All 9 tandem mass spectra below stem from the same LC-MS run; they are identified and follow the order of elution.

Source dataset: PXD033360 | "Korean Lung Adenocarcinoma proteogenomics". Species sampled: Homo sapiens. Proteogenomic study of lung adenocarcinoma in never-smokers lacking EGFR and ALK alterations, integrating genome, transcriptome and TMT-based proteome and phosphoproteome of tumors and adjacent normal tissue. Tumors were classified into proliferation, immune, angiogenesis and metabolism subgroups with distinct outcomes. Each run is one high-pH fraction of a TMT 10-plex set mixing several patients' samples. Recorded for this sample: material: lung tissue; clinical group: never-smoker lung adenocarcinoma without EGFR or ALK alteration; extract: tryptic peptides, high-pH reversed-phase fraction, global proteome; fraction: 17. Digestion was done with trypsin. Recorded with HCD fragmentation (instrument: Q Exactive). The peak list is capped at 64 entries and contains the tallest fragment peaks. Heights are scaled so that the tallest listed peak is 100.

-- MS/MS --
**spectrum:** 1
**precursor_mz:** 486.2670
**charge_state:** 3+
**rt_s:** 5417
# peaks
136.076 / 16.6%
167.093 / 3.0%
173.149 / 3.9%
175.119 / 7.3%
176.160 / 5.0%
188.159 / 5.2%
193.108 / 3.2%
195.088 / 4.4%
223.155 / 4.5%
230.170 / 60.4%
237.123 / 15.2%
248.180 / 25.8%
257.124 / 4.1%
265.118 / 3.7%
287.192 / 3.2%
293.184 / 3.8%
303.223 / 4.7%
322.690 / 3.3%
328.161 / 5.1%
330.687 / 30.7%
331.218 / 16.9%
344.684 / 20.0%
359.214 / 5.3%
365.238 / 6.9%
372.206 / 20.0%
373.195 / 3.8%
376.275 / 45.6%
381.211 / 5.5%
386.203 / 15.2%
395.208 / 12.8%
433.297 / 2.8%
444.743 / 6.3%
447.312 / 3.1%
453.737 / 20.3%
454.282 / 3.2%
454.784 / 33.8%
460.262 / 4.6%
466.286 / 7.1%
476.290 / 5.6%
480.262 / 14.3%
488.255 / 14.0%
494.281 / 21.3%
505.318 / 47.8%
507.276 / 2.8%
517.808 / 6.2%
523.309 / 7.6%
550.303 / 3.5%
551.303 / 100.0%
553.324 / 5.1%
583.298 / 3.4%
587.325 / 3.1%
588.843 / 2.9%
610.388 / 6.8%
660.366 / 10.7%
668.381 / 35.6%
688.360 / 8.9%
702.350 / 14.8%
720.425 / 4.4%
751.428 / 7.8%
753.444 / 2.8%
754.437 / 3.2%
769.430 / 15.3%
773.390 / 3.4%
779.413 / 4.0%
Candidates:
* [TMT6plex]-TYGHTYEK[TMT6plex] | 99%
Assignments: 376.275 = y1; 505.318 = y2; 668.381 = y3; 769.430 = y4; 331.218 = b1; 494.281 = b2; 551.303 = b3; 688.360 = b4; 344.684 = b4++; 395.208 = b5++; 444.743 = y5-H2O++; 386.203 = b5-H2O++; 303.223 = a1; 466.286 = a2; 523.309 = a3; 660.366 = a4; 480.262 = p-H2O+++; 167.093 = int(GH-CO); 195.088 = int(GH); 237.123 = int(TY-CO); 265.118 = int(TY); 136.076 = imm(Y); 230.170 = tag ion

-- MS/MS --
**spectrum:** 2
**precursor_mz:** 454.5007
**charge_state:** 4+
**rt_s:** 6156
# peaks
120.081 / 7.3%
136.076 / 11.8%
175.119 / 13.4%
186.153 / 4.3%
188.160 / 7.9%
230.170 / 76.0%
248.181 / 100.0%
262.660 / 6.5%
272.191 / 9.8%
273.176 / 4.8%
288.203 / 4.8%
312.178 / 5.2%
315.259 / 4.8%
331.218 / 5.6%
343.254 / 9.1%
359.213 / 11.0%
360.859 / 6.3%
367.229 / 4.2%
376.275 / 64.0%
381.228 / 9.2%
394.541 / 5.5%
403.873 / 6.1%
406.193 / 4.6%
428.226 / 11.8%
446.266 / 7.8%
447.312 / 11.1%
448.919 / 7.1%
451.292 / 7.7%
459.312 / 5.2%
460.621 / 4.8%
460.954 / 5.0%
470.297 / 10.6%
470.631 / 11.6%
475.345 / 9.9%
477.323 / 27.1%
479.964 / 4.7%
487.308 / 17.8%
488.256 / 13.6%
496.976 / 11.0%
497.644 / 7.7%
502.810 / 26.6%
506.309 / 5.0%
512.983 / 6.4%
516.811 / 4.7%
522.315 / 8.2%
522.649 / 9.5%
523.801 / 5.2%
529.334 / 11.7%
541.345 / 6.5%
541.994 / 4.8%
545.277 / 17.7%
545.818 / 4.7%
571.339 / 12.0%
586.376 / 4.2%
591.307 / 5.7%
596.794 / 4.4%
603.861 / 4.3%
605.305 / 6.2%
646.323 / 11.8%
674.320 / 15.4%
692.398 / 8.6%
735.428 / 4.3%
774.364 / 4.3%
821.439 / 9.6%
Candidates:
* [TMT6plex]-EEGEHIREMVK[TMT6plex] | 99%
Assignments: 376.275 = y1; 475.345 = y2; 735.428 = y4; 446.266 = y5++; 502.810 = y6++; 571.339 = y7++; 381.228 = y7+++; 359.213 = b1; 488.256 = b2; 545.277 = b3; 674.320 = b4; 406.193 = b5++; 360.859 = b7+++; 605.305 = b8++; 403.873 = b8+++; 596.794 = b8-NH3++; 331.218 = a1; 646.323 = a4; 230.170 = tag ion

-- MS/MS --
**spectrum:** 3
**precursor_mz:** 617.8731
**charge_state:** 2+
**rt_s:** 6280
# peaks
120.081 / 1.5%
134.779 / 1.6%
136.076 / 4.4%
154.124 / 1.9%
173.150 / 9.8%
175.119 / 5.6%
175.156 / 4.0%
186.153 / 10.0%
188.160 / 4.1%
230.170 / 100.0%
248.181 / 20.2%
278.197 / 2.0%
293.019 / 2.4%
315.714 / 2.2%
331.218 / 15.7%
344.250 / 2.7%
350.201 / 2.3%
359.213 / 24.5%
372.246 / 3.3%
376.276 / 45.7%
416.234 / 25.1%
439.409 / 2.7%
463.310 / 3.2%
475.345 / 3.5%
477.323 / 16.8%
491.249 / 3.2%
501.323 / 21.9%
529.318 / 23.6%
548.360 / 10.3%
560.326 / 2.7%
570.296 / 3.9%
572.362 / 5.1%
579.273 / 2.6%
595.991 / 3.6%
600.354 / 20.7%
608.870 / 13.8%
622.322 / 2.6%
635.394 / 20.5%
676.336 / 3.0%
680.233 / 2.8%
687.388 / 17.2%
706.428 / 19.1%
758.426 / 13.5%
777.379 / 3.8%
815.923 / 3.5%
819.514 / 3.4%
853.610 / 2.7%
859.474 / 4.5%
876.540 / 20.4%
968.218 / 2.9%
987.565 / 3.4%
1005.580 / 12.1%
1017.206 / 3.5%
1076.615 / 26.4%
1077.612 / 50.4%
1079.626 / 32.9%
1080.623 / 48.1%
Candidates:
* [TMT6plex]-EGLASATK[TMT6plex] | 99%
Assignments: 376.276 = y1; 477.323 = y2; 548.360 = y3; 635.394 = y4; 706.428 = y5; 819.514 = y6; 876.540 = y7; 359.213 = b1; 416.234 = b2; 529.318 = b3; 600.354 = b4; 687.388 = b5; 758.426 = b6; 859.474 = b7; 331.218 = a1; 501.323 = a3; 572.362 = a4; 608.870 = p-H2O++; 230.170 = tag ion

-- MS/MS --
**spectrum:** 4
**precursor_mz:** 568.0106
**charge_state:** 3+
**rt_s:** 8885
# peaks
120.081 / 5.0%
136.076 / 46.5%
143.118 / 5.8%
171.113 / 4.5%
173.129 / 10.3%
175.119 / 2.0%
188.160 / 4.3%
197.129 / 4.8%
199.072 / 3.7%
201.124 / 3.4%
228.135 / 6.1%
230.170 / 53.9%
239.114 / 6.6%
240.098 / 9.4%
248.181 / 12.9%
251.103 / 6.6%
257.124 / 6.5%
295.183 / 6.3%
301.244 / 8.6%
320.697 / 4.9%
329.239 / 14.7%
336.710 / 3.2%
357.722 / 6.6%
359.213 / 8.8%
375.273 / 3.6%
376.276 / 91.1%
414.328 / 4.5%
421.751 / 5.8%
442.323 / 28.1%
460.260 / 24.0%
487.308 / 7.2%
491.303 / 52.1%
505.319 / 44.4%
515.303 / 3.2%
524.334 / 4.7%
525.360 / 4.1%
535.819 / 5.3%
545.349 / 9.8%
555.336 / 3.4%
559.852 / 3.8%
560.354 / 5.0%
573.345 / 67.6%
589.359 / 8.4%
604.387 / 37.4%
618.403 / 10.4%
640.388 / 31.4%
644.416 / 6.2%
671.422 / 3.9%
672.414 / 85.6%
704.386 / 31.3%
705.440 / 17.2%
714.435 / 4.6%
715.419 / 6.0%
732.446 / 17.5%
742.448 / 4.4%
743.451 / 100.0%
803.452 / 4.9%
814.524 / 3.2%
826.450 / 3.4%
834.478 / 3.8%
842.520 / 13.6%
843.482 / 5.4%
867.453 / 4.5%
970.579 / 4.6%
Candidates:
* [TMT6plex]-ETLVAVQQLDK[TMT6plex] | 99%
Assignments: 376.276 = y1; 491.303 = y2; 604.387 = y3; 732.446 = y4; 359.213 = b1; 460.260 = b2; 573.345 = b3; 672.414 = b4; 743.451 = b5; 842.520 = b6; 970.579 = b7; 714.435 = y4-H2O; 715.419 = y4-NH3; 357.722 = y4-H2O++; 843.482 = y5-NH3; 421.751 = y5-H2O++; 555.336 = b3-H2O; 545.349 = a3; 644.416 = a4; 814.524 = a6; 143.118 = int(VA-CO); 171.113 = int(VA); 228.135 = int(VQ); 257.124 = int(QQ); 230.170 = tag ion
Likely co-fragmented peptide: [TMT6plex]-VIM[Oxidation]DYESLEK[TMT6plex], charge 3, m/z 567.64; its peaks: 442.323 = b2; 505.319 = y2; 589.359 = b3; 618.403 = y3; 704.386 = b4; 705.440 = y4; 834.478 = y5; 867.453 = b5

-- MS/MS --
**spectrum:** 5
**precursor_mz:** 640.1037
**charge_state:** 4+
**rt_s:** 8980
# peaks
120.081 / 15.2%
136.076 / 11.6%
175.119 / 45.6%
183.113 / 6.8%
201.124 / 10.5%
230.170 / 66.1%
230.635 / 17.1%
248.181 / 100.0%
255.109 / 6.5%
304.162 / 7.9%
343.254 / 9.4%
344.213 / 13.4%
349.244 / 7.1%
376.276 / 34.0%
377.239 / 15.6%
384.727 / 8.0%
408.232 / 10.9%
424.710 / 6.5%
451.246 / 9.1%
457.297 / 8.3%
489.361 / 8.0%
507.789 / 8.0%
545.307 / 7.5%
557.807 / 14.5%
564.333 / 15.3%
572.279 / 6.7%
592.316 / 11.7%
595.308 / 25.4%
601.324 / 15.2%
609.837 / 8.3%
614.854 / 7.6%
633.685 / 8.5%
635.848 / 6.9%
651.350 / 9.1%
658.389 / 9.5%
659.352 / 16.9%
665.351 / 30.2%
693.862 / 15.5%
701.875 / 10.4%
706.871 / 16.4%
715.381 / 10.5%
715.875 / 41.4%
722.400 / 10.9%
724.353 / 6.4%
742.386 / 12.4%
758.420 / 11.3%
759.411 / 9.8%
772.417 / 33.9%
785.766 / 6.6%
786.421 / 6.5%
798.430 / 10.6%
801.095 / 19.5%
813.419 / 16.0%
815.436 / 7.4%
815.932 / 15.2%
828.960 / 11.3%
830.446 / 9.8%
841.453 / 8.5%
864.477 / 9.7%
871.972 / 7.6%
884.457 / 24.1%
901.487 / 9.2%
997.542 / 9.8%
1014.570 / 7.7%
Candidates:
* [TMT6plex]-NLSDRLGESQTLLAAAVERER | 99%
Assignments: 175.119 = y1; 304.162 = y2; 230.635 = y3++; 759.411 = y6; 830.446 = y7; 901.487 = y8; 451.246 = y8++; 1014.570 = y9; 507.789 = y9++; 564.333 = y10++; 614.854 = y11++; 722.400 = y13++; 815.436 = y15++; 871.972 = y16++; 633.685 = y17+++; 344.213 = b1; 457.297 = b2; 659.352 = b4; 408.232 = b5++; 557.807 = b8++; 601.324 = b9++; 665.351 = b10++; 715.875 = b11++; 772.417 = b12++; 828.960 = b13++; 864.477 = b14++; 572.279 = y4-NH3; 742.386 = y6-NH3; 813.419 = y7-NH3; 884.457 = y8-NH3; 997.542 = y9-NH3; 798.430 = b5-NH3; 592.316 = b9-H2O++; 706.871 = b11-H2O++; 635.848 = p-NH3++++; 183.113 = int(LS-H2O); 201.124 = int(LS); 230.170 = tag ion

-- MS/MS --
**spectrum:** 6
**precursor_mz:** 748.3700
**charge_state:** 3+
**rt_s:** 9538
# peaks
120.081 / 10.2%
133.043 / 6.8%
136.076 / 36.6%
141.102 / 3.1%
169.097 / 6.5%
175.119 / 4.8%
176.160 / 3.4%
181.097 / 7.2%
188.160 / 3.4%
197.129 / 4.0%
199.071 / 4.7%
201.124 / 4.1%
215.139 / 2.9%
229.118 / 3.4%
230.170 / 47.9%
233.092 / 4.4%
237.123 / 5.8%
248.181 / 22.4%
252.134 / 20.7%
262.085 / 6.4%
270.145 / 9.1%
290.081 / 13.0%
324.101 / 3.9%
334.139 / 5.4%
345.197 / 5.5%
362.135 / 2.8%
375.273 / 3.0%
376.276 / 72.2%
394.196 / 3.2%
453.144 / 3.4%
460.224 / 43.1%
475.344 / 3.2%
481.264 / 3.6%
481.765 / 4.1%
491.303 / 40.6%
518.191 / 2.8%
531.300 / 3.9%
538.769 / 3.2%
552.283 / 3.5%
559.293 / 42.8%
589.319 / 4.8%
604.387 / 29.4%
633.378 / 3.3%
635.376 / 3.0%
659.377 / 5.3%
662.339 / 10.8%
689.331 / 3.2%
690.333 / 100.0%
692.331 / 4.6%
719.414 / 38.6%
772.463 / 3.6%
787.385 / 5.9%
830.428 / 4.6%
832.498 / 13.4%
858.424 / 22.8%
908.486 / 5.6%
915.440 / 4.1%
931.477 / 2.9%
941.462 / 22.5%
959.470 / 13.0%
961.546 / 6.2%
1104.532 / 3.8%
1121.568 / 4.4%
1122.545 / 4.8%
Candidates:
* [TMT6plex]-DDVMPATYC[Carbamidomethyl]EIDLDK[TMT6plex] | 99%
Assignments: 376.276 = y1; 491.303 = y2; 604.387 = y3; 719.414 = y4; 832.498 = y5; 961.546 = y6; 1121.568 = y7; 345.197 = b1; 460.224 = b2; 559.293 = b3; 690.333 = b4; 787.385 = b5; 858.424 = b6; 959.470 = b7; 552.283 = y7-H2O++; 941.462 = b7-H2O; 1104.532 = b8-H2O; 531.300 = a3; 662.339 = a4; 830.428 = a6; 931.477 = a7; 141.102 = int(PA-CO); 169.097 = int(PA); 201.124 = int(ID-CO); 229.118 = int(ID); 252.134 = int(PAT-H2O); 262.085 = int(C[Carbamidomethyl]E-CO); 270.145 = int(PAT); 290.081 = int(C[Carbamidomethyl]E); 324.101 = int(YC[Carbamidomethyl]); 453.144 = int(YC[Carbamidomethyl]E); 518.191 = int(C[Carbamidomethyl]EID); 133.043 = imm(C(cam)); 136.076 = imm(Y); 230.170 = tag ion

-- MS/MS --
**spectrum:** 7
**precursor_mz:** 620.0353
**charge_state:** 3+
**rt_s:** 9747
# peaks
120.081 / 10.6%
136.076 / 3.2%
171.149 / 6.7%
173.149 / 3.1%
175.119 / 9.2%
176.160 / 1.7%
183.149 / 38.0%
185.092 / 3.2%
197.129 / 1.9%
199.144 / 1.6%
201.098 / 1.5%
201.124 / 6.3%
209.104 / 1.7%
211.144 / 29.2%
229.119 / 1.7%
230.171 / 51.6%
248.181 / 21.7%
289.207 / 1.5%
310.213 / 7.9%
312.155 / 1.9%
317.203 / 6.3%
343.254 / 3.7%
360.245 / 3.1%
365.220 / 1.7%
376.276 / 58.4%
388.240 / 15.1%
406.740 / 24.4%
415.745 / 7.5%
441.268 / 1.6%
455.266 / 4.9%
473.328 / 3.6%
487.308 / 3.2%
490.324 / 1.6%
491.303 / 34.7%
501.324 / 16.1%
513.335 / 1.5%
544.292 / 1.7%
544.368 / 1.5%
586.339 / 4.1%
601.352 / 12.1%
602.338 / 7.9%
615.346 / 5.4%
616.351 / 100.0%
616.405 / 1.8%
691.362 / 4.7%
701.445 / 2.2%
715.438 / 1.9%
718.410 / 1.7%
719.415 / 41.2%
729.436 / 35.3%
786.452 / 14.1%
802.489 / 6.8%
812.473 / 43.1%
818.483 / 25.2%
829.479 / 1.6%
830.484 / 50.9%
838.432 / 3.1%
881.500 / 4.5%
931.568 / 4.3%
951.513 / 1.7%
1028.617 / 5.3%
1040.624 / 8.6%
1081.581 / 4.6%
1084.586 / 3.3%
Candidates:
* [TMT6plex]-SAIDLTPIVVEDK[TMT6plex] | 99%
Assignments: 376.276 = y1; 491.303 = y2; 719.415 = y4; 818.483 = y5; 931.568 = y6; 1028.617 = y7; 317.203 = b1; 388.240 = b2; 501.324 = b3; 616.351 = b4; 729.436 = b5; 830.484 = b6; 1040.624 = b8; 602.338 = y3-H2O; 812.473 = b6-H2O; 289.207 = a1; 360.245 = a2; 473.328 = a3; 701.445 = a5; 802.489 = a6; 171.149 = int(VV-CO); 183.149 = int(PI-CO); 199.144 = int(VV); 201.124 = int(ID-CO); 211.144 = int(PI); 229.119 = int(ID); 310.213 = int(PIV); 441.268 = int(IVVE); 230.171 = tag ion

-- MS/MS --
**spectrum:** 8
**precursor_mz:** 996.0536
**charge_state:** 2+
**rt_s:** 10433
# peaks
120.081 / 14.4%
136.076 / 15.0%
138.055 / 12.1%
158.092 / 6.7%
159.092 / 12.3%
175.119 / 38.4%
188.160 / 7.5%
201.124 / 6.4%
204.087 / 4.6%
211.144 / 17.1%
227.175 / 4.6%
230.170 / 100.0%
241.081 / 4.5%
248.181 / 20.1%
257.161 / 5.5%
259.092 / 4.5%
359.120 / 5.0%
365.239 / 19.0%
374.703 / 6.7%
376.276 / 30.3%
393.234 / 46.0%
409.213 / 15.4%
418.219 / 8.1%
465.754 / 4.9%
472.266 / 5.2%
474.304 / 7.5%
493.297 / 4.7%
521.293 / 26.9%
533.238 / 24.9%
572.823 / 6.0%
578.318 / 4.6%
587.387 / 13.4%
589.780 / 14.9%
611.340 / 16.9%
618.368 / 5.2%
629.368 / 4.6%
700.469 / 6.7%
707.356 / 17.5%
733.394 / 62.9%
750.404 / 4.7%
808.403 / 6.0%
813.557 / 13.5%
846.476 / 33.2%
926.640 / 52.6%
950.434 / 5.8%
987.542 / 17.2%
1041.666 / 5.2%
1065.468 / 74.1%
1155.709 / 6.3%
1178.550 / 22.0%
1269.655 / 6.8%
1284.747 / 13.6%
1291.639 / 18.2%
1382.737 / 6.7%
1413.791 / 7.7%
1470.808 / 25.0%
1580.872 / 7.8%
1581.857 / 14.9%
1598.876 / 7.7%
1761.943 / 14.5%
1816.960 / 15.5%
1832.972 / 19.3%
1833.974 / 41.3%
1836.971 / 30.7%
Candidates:
* [TMT6plex]-YQGEENDIILLSLVR | 99%
Assignments: 175.119 = y1; 474.304 = y4; 587.387 = y5; 700.469 = y6; 813.557 = y7; 926.640 = y8; 1041.666 = y9; 1155.709 = y10; 1284.747 = y11; 1413.791 = y12; 1470.808 = y13; 1598.876 = y14; 393.234 = b1; 521.293 = b2; 578.318 = b3; 707.356 = b4; 950.434 = b6; 1065.468 = b7; 1178.550 = b8; 1291.639 = b9; 158.092 = y1-NH3; 257.161 = y2-NH3; 1580.872 = y14-H2O; 1581.857 = y14-NH3; 365.239 = a1; 493.297 = a2; 987.542 = p-NH3++; 201.124 = int(LS); 227.175 = int(II); 241.081 = int(EE-H2O); 259.092 = int(EE); 359.120 = int(END); 136.076 = imm(Y); 230.170 = tag ion

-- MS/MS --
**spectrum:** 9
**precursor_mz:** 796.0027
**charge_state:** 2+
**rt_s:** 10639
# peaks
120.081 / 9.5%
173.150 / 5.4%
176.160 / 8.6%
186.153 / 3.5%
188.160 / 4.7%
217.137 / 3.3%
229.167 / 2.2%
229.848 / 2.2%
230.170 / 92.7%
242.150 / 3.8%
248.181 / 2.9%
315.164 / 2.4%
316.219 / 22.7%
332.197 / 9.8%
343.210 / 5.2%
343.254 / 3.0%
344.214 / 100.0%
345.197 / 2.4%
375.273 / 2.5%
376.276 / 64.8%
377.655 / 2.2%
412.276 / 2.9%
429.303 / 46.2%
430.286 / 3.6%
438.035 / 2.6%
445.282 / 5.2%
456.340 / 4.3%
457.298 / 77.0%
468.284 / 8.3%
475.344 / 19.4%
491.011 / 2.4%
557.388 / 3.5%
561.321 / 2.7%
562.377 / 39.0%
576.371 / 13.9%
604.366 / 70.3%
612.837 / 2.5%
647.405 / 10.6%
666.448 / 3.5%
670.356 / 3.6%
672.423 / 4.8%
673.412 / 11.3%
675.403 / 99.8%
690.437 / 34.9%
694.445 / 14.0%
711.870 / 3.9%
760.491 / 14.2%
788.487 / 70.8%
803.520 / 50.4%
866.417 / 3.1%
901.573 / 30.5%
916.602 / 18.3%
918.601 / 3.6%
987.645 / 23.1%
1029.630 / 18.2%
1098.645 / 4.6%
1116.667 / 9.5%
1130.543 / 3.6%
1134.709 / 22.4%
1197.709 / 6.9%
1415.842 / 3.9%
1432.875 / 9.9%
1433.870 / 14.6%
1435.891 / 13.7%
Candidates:
* [TMT6plex]-NIFAILQSVK[TMT6plex] | 99%
Assignments: 376.276 = y1; 475.344 = y2; 562.377 = y3; 690.437 = y4; 803.520 = y5; 916.602 = y6; 987.645 = y7; 1134.709 = y8; 344.214 = b1; 457.298 = b2; 604.366 = b3; 675.403 = b4; 788.487 = b5; 901.573 = b6; 1029.630 = b7; 1116.667 = b8; 672.423 = y4-H2O; 673.412 = y4-NH3; 1098.645 = b8-H2O; 316.219 = a1; 429.303 = a2; 576.371 = a3; 647.405 = a4; 760.491 = a5; 242.150 = int(LQ); 315.164 = int(QSV); 332.197 = int(IFA); 445.282 = int(IFAI); 120.081 = imm(F); 230.170 = tag ion